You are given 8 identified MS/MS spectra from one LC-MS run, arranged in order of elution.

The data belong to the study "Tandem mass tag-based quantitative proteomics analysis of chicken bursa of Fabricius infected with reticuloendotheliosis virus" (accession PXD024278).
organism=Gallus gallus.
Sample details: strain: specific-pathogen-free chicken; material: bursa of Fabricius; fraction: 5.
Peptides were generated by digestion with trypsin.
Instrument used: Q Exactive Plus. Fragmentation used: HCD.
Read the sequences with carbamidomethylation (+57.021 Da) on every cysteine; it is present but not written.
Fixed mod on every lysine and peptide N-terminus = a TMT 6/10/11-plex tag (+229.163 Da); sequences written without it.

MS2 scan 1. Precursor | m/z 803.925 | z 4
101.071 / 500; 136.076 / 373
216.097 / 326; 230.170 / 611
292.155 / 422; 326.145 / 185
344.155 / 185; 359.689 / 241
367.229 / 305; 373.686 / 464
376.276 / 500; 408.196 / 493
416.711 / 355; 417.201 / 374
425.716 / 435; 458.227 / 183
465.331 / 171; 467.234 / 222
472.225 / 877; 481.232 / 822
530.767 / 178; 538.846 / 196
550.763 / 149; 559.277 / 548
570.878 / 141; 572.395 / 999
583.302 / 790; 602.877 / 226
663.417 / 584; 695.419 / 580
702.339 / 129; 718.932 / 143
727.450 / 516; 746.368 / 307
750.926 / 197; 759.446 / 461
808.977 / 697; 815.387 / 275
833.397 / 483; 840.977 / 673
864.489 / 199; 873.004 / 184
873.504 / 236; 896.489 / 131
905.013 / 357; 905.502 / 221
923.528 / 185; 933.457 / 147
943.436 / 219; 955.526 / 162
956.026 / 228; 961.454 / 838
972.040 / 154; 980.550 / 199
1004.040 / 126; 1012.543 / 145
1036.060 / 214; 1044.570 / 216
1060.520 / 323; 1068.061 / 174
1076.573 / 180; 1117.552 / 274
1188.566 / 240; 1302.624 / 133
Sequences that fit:
  HTDYSQVGANTQYQGQQM(+15.99)KPVK at M+1 (prob. 0.99)
Calculated monoisotopic mass: 3210.6700 Da | Bond coverage: 18 of 21 | Precursor neutral mass: 3211.671 Da (M+1 peak) | Order not shown by the fragments: T2-D3, G15-Q16, P20-V21
Assignments:
  101.07 Imm-Q
  136.08 Imm-Y
  216.10 internal-SQ
  230.17 intact tag
  292.16 b3++
  326.15 internal-NTQ-H2O
  344.16 internal-NTQ
  367.23 b1
  373.69 b4++
  376.28 y1
  408.20 b5-H2O++
  417.20 b5++
  465.33 y4++
  472.23 b6-H2O++
  481.23 b6++
  530.77 b7++
  538.85 y5++
  550.76 b8-NH3++
  559.28 b8++
  570.88 y6-CH4SO++
  572.40 y3
  583.30 b3
  602.88 y6++
  663.42 y8-CH4SO++
  695.42 y8++
  702.34 b11++
  727.45 y9-CH4SO++
  746.37 b4
  750.93 y9-NH3++
  759.45 y9++
  808.98 y10-CH4SO++
  815.39 b5-H2O
  833.40 b5
  840.98 y10++
  873.00 y11-CH4SO++
  873.50 y11-CH4SO++ isotope
  896.49 y11-NH3++
  905.01 y11++
  923.53 y12-CH4SO++
  933.46 a6
  943.44 b6-H2O
  955.53 y12++
  956.03 y12++ isotope
  961.45 b6
  980.55 y13-CH4SO++
  1004.04 y13-NH3++
  1012.54 y13++
  1060.52 b7
  1068.06 y15-NH3++
  1076.57 y15++
  1117.55 b8
  1188.57 b9
  1302.62 b10

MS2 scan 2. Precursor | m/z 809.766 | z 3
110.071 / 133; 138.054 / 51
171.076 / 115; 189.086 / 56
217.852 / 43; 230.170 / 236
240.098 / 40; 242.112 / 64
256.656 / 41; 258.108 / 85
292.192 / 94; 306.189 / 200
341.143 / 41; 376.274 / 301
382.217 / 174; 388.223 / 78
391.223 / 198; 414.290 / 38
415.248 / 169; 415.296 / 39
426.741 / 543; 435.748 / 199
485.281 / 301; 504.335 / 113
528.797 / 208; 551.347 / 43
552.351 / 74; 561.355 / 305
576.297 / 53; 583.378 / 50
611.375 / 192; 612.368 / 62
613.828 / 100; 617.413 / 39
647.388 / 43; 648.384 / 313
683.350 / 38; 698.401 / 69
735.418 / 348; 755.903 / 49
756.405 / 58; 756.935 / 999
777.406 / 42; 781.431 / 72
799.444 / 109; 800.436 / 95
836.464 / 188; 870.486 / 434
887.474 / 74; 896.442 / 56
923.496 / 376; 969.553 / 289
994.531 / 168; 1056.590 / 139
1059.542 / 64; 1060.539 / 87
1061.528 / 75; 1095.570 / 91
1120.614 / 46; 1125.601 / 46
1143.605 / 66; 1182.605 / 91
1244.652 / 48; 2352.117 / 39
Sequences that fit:
  GQPVSTAVSSTSTASTSSGQK at M+1 (prob. 0.99)
Calculated monoisotopic mass: 2425.2702 Da | Bond coverage: 18 of 20 | Precursor neutral mass: 2426.276 Da (M+1 peak) | Order not shown by the fragments: G1-Q2, P3-V4
Assignments:
  171.08 internal-ST-H2O
  189.09 internal-ST
  230.17 intact tag
  376.27 y1
  415.25 b2
  504.34 y2
  561.36 y3
  583.38 a4
  611.38 b4
  648.38 y4
  698.40 b5
  735.42 y5
  781.43 b6-H2O
  799.44 b6
  836.46 y6
  870.49 b7
  923.50 y7
  969.55 b8
  994.53 y8
  1056.59 b9
  1061.53 y20-H2O++
  1095.57 y9
  1125.60 b10-H2O
  1143.61 b10
  1182.61 y10
  1244.65 b11

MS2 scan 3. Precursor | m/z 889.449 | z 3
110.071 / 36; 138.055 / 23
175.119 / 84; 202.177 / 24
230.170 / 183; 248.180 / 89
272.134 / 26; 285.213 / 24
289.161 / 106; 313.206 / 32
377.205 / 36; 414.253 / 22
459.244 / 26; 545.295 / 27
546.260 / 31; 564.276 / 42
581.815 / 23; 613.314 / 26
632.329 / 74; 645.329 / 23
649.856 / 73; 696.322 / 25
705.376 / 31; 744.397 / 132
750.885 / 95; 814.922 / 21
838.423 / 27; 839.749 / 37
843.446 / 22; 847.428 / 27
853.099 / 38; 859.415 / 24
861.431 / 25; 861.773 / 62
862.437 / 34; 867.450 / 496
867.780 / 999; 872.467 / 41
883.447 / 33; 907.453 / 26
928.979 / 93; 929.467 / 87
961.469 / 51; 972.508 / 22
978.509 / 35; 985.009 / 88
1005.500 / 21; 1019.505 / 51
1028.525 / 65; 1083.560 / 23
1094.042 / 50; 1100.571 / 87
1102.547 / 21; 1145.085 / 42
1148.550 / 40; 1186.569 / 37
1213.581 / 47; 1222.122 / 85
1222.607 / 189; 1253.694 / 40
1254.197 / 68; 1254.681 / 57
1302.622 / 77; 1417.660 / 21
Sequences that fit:
  M(+15.99)TMSPPKDSDQLDVVQENR at M+2 (prob. 0.98)
Calculated monoisotopic mass: 2663.3300 Da | Bond coverage: 14 of 18 | Precursor neutral mass: 2665.325 Da (M+2 peak) | Order not shown by the fragments: P5-K7, S9-D10, Q16-E17
Assignments:
  175.12 y1
  230.17 intact tag
  272.13 y2-NH3
  289.16 y2
  377.21 b1
  414.25 b2-CH4SO
  545.30 b3-CH4SO
  546.26 y4
  632.33 b4-CH4SO
  645.33 y5
  696.32 b4
  744.40 y6
  859.42 y7
  867.45 prec-CH4SO+++
  867.78 prec-CH4SO+++ isotope
  972.51 y8
  985.01 y15++
  1028.53 y16++
  1094.04 y17++
  1100.57 y9
  1302.62 y11
  1417.66 y12

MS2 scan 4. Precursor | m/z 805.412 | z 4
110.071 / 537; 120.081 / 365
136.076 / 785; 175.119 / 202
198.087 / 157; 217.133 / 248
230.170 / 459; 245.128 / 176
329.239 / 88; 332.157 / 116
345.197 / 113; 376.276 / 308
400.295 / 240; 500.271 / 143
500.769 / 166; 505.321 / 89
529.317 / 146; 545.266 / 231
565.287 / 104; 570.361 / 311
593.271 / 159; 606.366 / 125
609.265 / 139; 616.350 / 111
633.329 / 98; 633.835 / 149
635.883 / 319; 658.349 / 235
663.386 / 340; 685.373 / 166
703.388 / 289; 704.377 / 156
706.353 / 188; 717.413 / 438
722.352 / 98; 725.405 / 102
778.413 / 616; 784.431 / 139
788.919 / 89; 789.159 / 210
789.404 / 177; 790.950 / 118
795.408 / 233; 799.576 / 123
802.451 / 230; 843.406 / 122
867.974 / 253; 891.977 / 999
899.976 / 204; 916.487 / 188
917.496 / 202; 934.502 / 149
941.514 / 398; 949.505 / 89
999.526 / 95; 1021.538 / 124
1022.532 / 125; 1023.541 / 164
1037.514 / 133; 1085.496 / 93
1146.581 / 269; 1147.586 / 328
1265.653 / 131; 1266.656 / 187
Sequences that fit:
  VLKPGGEMYFSDVYANQHLSEAM(+15.99)R at M+2 (prob. 0.85)
  anything else (prob. 0.15)
Calculated monoisotopic mass: 3215.6149 Da | Bond coverage: 11 of 23 | Precursor neutral mass: 3217.619 Da (M+2 peak) | Order not shown by the fragments: L2-K3, P4-E7, S11-D12, Y14-H18, S20-M23
Assignments:
  110.07 Imm-H
  120.08 Imm-F
  136.08 Imm-Y
  175.12 y1
  230.17 intact tag
  329.24 b1
  400.30 b3++
  545.27 y5-CH4SO
  570.36 b7++
  609.27 y5
  635.88 b8++
  658.35 y6-CH4SO
  717.41 b9++
  722.35 y6
  790.95 b10++
  795.41 y7-CH4SO
  799.58 b3
  891.98 b12++
  941.51 b13++
  1037.51 y9-CH4SO

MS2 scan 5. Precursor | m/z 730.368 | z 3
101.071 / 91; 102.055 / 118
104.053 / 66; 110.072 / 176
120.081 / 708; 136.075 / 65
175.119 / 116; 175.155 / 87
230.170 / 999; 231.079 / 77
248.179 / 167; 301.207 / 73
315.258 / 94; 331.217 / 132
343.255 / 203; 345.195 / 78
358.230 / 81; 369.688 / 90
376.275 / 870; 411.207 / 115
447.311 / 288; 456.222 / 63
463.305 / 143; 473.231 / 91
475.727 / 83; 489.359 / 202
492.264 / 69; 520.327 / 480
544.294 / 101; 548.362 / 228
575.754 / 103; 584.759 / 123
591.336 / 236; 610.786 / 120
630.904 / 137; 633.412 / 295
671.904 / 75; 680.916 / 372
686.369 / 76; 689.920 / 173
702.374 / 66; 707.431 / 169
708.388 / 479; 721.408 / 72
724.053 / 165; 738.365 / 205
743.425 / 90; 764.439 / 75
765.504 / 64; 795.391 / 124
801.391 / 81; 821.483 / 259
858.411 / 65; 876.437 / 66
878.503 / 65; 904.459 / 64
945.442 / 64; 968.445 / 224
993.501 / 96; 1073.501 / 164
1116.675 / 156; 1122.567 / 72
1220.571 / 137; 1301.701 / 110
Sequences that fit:
  DFVM(+15.99)TEVEN(+0.98)GGMLGSK (prob. 0.90)
Calculated monoisotopic mass: 2188.0798 Da | Bond coverage: 13 of 15 | Precursor neutral mass: 2188.082 Da | Order not shown by the fragments: T5-E6, E8-N9
Assignments:
  102.06 Imm-E
  104.05 Imm-M
  120.08 Imm-F
  230.17 intact tag
  345.20 b1
  376.28 y1
  463.31 y2
  492.26 b2
  520.33 y3
  591.34 b3
  633.41 y4
  738.37 b4
  764.44 y5
  821.48 y6
  878.50 y7
  904.46 b6-CH4SO
  968.45 b6
  1122.57 y9

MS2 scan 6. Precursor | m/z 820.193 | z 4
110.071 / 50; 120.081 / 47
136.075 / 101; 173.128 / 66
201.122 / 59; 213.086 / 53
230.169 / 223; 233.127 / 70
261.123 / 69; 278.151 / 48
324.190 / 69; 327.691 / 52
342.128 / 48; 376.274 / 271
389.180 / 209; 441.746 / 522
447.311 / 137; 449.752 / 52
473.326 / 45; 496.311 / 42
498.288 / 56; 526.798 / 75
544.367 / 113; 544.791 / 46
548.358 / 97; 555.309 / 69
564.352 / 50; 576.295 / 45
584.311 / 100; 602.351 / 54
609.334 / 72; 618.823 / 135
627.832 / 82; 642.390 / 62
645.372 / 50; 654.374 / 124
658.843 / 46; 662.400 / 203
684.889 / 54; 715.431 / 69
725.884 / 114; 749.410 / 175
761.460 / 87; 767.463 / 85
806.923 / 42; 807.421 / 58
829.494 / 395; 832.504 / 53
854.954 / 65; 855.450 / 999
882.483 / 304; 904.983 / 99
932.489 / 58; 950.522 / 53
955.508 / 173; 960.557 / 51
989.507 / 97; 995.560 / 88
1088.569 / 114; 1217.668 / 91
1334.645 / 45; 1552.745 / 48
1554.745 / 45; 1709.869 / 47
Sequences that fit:
  HSTVLDIGDSLTVPDEFTEEEKK at M+1 (prob. 0.99)
Calculated monoisotopic mass: 3275.7382 Da | Bond coverage: 16 of 22 | Precursor neutral mass: 3276.743 Da (M+1 peak) | Order not shown by the fragments: H1-T3, F17-E19, E20-K22
Assignments:
  110.07 Imm-H
  120.08 Imm-F
  173.13 internal-TV-CO
  201.12 internal-TV
  213.09 internal-PD
  230.17 intact tag
  327.69 b4++
  342.13 internal-PDE
  376.27 y1
  441.75 b6++
  496.31 y4++
  498.29 b7++
  526.80 b8++
  555.31 b3
  584.31 b9++
  602.35 y6-H2O++
  618.82 b10-H2O++
  627.83 b10++
  654.37 b4
  684.89 y7++
  725.88 b12-H2O++
  749.41 y8++
  767.46 b5
  806.92 y9++
  807.42 y9++ isotope
  855.45 y10++
  882.48 b6
  904.98 y11++
  955.51 y12++
  995.56 b7

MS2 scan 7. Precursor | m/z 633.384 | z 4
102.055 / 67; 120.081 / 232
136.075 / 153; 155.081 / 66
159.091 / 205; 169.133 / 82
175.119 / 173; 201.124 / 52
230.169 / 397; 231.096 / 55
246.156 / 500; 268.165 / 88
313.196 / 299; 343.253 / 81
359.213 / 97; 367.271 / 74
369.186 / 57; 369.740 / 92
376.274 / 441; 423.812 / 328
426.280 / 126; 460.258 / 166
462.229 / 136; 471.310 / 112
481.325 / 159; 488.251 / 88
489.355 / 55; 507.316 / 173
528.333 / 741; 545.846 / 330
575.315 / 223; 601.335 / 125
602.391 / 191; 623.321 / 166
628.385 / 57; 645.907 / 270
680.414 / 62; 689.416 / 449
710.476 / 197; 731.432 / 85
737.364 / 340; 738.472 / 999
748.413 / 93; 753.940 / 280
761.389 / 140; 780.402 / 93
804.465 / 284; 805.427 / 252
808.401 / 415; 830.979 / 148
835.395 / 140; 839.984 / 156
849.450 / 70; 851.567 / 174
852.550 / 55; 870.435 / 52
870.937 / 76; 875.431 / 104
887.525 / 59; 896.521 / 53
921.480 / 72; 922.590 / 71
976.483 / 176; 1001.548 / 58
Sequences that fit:
  LGAGPLLATESSIEDLKK at M+1 (prob. 0.99)
Calculated monoisotopic mass: 2528.5034 Da | Bond coverage: 15 of 17 | Precursor neutral mass: 2529.507 Da (M+1 peak) | Order not shown by the fragments: G2-A3, P5-L6
Assignments:
  102.06 Imm-E
  155.08 internal-GP
  201.12 internal-SI
  230.17 intact tag
  231.10 internal-TE
  268.17 internal-GPL
  343.25 b1
  367.27 y2++
  376.27 y1
  423.81 y3++
  471.31 b3
  481.33 y4++
  528.33 b4
  545.85 y5++
  602.39 y6++
  645.91 y7++
  680.41 y8-H2O++
  689.42 y8++
  710.48 a6
  738.47 b6
  753.94 y9++
  804.47 y10++
  830.98 y11-H2O++
  839.98 y11++
  887.53 y12-H2O++
  896.52 y12++
  922.59 b8

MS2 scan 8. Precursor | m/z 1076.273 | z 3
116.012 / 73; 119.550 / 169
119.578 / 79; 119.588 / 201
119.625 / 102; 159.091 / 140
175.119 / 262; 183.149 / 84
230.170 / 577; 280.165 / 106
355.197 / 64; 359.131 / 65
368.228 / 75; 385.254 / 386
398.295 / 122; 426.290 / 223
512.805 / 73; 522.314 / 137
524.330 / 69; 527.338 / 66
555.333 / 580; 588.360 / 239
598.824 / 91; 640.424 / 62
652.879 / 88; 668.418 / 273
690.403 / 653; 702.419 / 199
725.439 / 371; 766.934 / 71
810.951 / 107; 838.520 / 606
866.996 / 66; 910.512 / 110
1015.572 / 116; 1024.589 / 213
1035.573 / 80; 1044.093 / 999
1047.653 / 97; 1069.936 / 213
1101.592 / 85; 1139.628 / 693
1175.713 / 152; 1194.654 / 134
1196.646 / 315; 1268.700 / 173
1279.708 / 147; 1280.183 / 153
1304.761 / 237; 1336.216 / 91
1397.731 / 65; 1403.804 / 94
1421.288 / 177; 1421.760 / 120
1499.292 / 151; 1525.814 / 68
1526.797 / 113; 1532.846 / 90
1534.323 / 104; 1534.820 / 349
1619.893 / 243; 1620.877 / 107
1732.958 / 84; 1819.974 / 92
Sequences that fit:
  PVELGLWDGPLSLSEVEQKPAHPLR at M+1 (prob. 0.99)
Calculated monoisotopic mass: 3224.7963 Da | Bond coverage: 20 of 24 | Precursor neutral mass: 3225.797 Da (M+1 peak) | Order not shown by the fragments: P1-V2, P10-L11, P20-A21, P23-L24
Assignments:
  159.09 Imm-W
  175.12 y1
  230.17 intact tag
  355.20 internal-GPLS
  359.13 internal-WDG
  368.23 y3-NH3
  385.25 y3
  398.30 a2
  426.29 b2
  522.31 y4
  524.33 y7++
  527.34 a3
  555.33 b3
  588.36 y8++
  640.42 a4
  652.88 y9++
  668.42 b4
  690.40 y6
  702.42 y10++
  725.44 b5
  766.93 y11++
  838.52 b6
  867.00 y13++
  910.51 y14++
  1015.57 y16++
  1024.59 b7
  1035.57 y17-NH3++
  1044.09 y17++
  1047.65 y7
  1069.94 prec-H2O+++
  1101.59 y18++
  1139.63 b8
  1175.71 y8
  1194.65 y19++
  1196.65 b9
  1268.70 b19++
  1279.71 y21++
  1304.76 y9
  1336.22 y22++
  1403.80 y10
  1421.29 b22++
  1532.85 y11
  1619.89 y12
  1732.96 y13